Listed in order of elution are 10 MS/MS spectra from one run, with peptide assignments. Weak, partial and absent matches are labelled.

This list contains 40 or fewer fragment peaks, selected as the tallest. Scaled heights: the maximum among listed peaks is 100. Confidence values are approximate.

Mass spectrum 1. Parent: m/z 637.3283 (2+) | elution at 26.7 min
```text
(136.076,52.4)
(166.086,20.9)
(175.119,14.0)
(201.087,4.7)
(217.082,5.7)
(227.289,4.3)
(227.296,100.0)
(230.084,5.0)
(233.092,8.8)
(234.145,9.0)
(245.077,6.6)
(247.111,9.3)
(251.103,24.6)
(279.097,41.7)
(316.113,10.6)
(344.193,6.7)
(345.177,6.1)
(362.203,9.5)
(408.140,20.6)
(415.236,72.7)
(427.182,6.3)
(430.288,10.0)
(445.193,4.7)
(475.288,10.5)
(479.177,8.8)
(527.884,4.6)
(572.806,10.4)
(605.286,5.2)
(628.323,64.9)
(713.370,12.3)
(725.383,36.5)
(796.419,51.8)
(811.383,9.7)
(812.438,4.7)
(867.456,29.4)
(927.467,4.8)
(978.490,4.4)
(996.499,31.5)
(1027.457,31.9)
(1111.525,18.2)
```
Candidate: ESLDVGQDRVR
Match confidence: near certain
Intensity explained: 27% | Taxon: Homo sapiens
What each peak is: 175.119 is y1; 217.082 is b2; 415.236 is y7 2+; 427.182 is b4-H2O; 430.288 is y3; 445.193 is b4; 572.806 is y10 2+; 628.323 is p-H2O 2+; 713.370 is y6-NH3; 812.438 is y7-NH3; 927.467 is y8-NH3

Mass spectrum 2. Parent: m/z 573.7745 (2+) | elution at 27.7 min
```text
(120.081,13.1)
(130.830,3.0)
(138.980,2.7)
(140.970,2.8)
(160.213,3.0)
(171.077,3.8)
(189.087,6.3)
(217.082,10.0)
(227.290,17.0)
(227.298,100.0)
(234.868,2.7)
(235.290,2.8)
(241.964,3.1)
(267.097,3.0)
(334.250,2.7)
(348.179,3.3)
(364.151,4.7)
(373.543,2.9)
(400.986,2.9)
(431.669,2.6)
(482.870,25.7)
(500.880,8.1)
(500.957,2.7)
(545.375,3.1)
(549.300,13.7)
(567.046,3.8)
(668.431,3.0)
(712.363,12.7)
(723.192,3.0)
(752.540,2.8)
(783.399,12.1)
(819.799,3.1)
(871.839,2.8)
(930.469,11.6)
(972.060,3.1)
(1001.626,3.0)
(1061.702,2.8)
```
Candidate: TDFAYSSTVR
Match confidence: very likely
Intensity explained: 27% | Taxon: Homo sapiens
What each peak is: 120.081 is imm F; 189.087 is a2; 217.082 is b2; 364.151 is b3; 549.300 is y5; 712.363 is y6; 783.399 is y7; 930.469 is y8

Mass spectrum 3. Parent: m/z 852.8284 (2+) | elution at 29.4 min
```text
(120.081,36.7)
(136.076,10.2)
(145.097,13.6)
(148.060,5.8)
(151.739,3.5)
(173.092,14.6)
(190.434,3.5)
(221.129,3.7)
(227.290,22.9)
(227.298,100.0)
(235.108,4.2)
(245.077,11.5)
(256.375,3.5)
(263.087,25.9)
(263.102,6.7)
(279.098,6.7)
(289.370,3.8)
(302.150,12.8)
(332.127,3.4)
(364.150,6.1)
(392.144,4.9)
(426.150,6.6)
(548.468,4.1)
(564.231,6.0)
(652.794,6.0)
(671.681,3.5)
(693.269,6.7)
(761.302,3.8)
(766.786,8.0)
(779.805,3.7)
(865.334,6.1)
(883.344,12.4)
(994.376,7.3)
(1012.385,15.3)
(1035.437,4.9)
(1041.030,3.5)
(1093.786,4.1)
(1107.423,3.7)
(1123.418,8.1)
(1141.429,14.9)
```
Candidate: ATFDEEEGRDEYDE
Match confidence: near certain
Intensity explained: 59% | Taxon: Homo sapiens
What each peak is: 120.081 is imm F; 136.076 is imm Y; 145.097 is a2; 148.060 is y1; 173.092 is b2; 235.108 is internal-FD-CO; 245.077 is y2-H2O; 263.087 is y2; 263.102 is internal-FD; 279.098 is internal-YD; 302.150 is b3-H2O; 364.150 is internal-TFD; 392.144 is internal-FDE; 426.150 is y3; 564.231 is b5; 693.269 is b6; 766.786 is y12 2+; 865.334 is y7-H2O; 883.344 is y7; 994.376 is y8-H2O; 1012.385 is y8; 1035.437 is b9; 1123.418 is y9-H2O; 1141.429 is y9

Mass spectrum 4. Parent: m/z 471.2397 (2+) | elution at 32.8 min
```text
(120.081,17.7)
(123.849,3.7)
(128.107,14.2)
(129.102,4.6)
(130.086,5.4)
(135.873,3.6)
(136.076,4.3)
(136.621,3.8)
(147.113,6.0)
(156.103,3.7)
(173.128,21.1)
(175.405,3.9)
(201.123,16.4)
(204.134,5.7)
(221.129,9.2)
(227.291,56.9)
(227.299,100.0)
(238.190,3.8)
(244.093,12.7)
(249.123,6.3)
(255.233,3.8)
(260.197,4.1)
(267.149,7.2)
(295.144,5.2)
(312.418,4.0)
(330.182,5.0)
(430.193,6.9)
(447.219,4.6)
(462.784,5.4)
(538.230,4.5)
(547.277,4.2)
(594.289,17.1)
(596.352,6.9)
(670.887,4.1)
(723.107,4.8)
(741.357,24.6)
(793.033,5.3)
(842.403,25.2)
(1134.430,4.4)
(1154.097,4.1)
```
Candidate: VTFFQN[Deamidated]GK
Match confidence: very likely
Intensity explained: 36%
What each peak is: 120.081 is imm F; 129.102 is y1-H2O; 130.086 is y1-NH3; 147.113 is y1; 173.128 is a2; 201.123 is b2; 204.134 is y2; 330.182 is b3-H2O; 430.193 is y4-NH3; 447.219 is y4; 538.230 is internal-FFQN[Deamidated]; 594.289 is y5; 741.357 is y6; 842.403 is y7

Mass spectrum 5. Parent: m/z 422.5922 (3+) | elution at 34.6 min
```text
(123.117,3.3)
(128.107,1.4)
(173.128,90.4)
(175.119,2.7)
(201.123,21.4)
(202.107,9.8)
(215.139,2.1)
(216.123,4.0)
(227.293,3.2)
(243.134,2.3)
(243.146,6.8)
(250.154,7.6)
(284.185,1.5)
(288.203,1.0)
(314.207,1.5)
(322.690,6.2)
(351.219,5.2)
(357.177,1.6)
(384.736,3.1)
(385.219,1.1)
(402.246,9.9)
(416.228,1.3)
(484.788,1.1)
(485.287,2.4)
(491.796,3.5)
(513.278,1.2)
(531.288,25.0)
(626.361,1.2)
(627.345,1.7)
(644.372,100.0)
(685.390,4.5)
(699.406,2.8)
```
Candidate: unknown

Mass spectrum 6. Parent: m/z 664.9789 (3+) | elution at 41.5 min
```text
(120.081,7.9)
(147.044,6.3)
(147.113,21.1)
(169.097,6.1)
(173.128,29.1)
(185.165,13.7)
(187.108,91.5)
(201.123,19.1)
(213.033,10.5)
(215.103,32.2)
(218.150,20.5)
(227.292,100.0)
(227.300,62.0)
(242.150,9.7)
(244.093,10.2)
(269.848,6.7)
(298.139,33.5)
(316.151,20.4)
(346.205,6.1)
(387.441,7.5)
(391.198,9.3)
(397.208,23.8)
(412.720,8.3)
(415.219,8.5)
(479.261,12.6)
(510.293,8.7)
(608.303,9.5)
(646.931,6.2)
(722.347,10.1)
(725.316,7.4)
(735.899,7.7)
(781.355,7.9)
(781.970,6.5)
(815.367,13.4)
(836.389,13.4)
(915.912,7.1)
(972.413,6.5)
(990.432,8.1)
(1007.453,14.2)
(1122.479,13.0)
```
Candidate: DVTVLQNTDGNNNEAW[Trp->Kynurenin]AK
Match confidence: very likely
Intensity explained: 54% | Taxon: Homo sapiens
What each peak is: 147.113 is y1; 187.108 is a2; 201.123 is y2-NH3; 215.103 is b2; 218.150 is y2; 242.150 is internal-LQ; 244.093 is internal-NE; 298.139 is b3-H2O; 316.151 is b3; 391.198 is y3-NH3; 397.208 is b4-H2O; 415.219 is b4; 479.261 is y4; 510.293 is b5-H2O; 608.303 is y5; 722.347 is y6; 836.389 is y7; 990.432 is y9-NH3; 1007.453 is y9; 1122.479 is y10

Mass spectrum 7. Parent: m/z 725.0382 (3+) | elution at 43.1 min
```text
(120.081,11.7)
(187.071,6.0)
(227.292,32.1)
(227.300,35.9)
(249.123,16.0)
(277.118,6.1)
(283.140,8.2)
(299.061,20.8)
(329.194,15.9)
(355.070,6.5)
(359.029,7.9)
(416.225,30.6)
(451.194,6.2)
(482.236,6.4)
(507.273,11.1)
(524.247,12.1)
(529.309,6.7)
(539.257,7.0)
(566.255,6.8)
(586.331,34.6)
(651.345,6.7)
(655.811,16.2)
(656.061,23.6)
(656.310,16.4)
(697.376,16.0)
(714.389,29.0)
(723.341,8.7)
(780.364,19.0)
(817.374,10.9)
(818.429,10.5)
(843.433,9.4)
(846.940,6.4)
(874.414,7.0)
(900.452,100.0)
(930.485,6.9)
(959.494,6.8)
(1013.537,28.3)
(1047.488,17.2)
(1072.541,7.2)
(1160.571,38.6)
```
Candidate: GAQGPAGP[Oxidation]AGPP[Oxidation]GLIGEQGISGPR
Match confidence: likely
What each peak is: 187.071 is internal-GE; 283.140 is internal-QGP; 329.194 is y3; 416.225 is y4; 482.236 is b6; 507.273 is y10 2+; 529.309 is y5; 539.257 is b7; 586.331 is y6; 697.376 is y14 2+; 714.389 is y7; 723.341 is b9; 780.364 is b10; 843.433 is y8; 900.452 is y9; 930.485 is y20 2+; 1013.537 is y10; 1047.488 is b13; 1160.571 is b14

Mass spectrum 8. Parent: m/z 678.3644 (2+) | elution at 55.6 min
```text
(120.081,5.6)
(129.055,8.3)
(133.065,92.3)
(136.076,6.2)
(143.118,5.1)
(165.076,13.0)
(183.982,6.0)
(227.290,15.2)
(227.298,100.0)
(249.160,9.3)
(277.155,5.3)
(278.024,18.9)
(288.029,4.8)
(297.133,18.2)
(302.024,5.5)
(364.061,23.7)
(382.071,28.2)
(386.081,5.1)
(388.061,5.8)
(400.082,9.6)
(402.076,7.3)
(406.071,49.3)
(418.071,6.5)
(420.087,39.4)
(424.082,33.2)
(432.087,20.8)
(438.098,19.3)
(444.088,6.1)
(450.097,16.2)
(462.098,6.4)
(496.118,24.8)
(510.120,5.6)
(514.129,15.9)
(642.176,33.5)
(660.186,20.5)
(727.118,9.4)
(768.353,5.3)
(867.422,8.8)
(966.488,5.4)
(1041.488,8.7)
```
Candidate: YLIVVTDGHPLE
Match confidence: likely
What each peak is: 136.076 is imm Y; 249.160 is a2; 277.155 is b2; 768.353 is y7; 867.422 is y8; 966.488 is y9

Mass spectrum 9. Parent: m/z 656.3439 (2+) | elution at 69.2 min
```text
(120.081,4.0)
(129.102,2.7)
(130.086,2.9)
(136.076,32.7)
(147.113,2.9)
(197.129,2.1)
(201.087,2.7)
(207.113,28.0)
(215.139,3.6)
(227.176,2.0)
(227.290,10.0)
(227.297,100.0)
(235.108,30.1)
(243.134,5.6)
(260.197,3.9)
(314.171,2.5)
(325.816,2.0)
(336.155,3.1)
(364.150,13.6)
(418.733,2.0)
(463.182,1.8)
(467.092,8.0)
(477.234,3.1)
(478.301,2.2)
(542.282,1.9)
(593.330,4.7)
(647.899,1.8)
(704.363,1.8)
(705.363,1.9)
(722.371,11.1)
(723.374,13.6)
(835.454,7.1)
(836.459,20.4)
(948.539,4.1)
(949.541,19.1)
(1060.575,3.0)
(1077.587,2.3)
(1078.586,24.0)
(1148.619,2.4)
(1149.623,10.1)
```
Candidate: YAELLEDAFLK
Match confidence: near certain
Intensity explained: 45% | Taxon: Homo sapiens
What each peak is: 120.081 is imm F; 129.102 is y1-H2O; 130.086 is y1-NH3; 136.076 is imm Y; 147.113 is y1; 201.087 is internal-AE; 207.113 is a2; 215.139 is internal-EL-CO; 227.176 is internal-LL; 235.108 is b2; 243.134 is internal-EL; 260.197 is y2; 314.171 is internal-AEL; 336.155 is a3; 364.150 is b3; 463.182 is internal-EDAF; 477.234 is b4; 478.301 is y4; 593.330 is y5; 704.363 is y6-H2O; 722.371 is y6; 835.454 is y7; 948.539 is y8; 1077.587 is y9; 1148.619 is y10

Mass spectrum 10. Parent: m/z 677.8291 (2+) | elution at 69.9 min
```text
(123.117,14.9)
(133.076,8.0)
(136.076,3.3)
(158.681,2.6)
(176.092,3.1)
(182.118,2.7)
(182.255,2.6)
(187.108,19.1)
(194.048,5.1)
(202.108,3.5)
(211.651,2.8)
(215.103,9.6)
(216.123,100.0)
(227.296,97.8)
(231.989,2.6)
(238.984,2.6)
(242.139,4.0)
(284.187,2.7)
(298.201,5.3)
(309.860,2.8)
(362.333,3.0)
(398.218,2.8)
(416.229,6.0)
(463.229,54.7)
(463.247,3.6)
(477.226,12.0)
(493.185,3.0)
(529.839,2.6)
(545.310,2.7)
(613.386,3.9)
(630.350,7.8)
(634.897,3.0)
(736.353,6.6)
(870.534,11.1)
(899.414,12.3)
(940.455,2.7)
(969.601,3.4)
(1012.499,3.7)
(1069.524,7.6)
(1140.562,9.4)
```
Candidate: DVAGLYEEIW[Dioxidation]K
Match confidence: likely
What each peak is: 136.076 is imm Y; 187.108 is a2; 215.103 is b2; 736.353 is y5; 899.414 is y6; 1012.499 is y7; 1069.524 is y8; 1140.562 is y9

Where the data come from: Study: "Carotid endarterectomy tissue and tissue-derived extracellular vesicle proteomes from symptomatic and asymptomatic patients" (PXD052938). The analysed material came from Homo sapiens. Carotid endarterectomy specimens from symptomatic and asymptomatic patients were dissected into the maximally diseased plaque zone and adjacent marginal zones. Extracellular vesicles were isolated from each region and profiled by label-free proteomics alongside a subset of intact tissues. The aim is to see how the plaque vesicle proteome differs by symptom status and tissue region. Tissue was pulverised and extracted in RIPA buffer. EVs were isolated by collagenase digestion, size exclusion chromatography and density gradient ultracentrifugation. Digestion used the PreOmics iST kit (Lys-C/trypsin). Label-free LC-MS/MS was run on an Orbitrap Exploris 480. The digesting enzyme was trypsin. For these measurements the instrument was Orbitrap Exploris 480 and fragmentation was done by HCD.